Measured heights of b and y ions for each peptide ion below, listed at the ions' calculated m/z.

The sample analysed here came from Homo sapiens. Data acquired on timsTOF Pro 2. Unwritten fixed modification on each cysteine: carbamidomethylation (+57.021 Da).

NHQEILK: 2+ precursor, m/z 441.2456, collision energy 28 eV
[252.109,67%] (b2)
[260.197,20%] (y2)
[380.168,41%] (b3)
[502.324,29%] (y4)
[509.210,100%] (b4)
[622.294,54%] (b5)
[630.382,54%] (y5)
[735.378,22%] (b6)
[767.441,22%] (y6)

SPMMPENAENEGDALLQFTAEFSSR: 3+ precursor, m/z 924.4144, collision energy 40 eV
[316.133,12%] (b3)
[349.183,30%] (y3)
[447.173,64%] (b4)
[496.251,42%] (y4)
[536.757,100%] (y9++)
[593.299,43%] (y10++)
[625.294,28%] (y5)
[696.331,40%] (y6)
[797.379,29%] (y7)
[944.447,84%] (y8)
[987.391,11%] (b9)
[1072.506,28%] (y9)
[1473.562,27%] (b14)

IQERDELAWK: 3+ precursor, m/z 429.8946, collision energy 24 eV
[333.192,60%] (y2)
[523.767,55%] (y8++)
[571.285,59%] (b9++)
[587.796,100%] (y9++)
[642.321,69%] (b5)

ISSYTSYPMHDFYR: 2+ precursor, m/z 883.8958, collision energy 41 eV
[288.155,34%] (b3)
[451.219,41%] (b4)
[485.251,77%] (y3)
[552.266,33%] (b5)
[600.278,79%] (y4)
[639.298,33%] (b6)
[737.337,36%] (y5)
[802.362,16%] (b7)
[868.377,51%] (y6)
[965.430,71%] (y7)
[1128.493,100%] (y8)
[1215.525,56%] (y9)

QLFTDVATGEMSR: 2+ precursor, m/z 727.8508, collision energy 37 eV
[242.150,45%] (b2)
[389.218,57%] (b3)
[393.191,39%] (y3)
[490.266,5%] (b4)
[522.234,23%] (y4)
[579.255,43%] (y5)
[605.293,14%] (b5)
[680.303,51%] (y6)
[704.361,5%] (b6)
[751.340,100%] (y7)
[775.398,13%] (b7)
[850.409,50%] (y8)
[965.436,25%] (y9)
[1066.483,25%] (y10)
[1213.552,17%] (y11)

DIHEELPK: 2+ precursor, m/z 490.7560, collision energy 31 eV
[244.166,39%] (y2)
[357.250,16%] (y3)
[366.177,66%] (b3)
[486.292,10%] (y4)
[495.220,24%] (b4)
[615.335,35%] (y5)
[624.262,100%] (b5)
[737.346,8%] (b6)
[752.394,33%] (y6)

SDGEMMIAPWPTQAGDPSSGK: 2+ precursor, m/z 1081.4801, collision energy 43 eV
[389.130,42%] (b4)
[475.251,66%] (y5)
[520.171,70%] (b5)
[590.278,100%] (y6)
[647.299,65%] (y7)
[651.211,13%] (b6)
[718.337,63%] (y8)
[764.295,41%] (b7)
[835.332,71%] (b8)
[846.395,42%] (y9)
[947.443,41%] (y10)
[1044.496,30%] (y11)
[1118.464,27%] (b10)
[1230.575,55%] (y12)
[1327.628,28%] (y13)

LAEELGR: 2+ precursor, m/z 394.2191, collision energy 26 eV
[232.140,19%] (y2)
[345.224,13%] (y3)
[443.214,23%] (b4)
[474.267,29%] (y4)
[603.310,100%] (y5)
[674.347,53%] (y6)

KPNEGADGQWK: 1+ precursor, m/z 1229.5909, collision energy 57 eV
[333.192,21%] (y2)
[340.198,7%] (b3)
[461.251,19%] (y3)
[518.272,33%] (y4)
[597.299,17%] (b6)
[633.299,17%] (y5)
[704.336,17%] (y6)
[712.326,100%] (b7)
[761.358,17%] (y7)
[769.348,8%] (b8)
[890.400,15%] (y8)
[897.406,16%] (b9)
[1004.443,31%] (y9)
[1083.485,32%] (b10)
[1101.496,49%] (y10)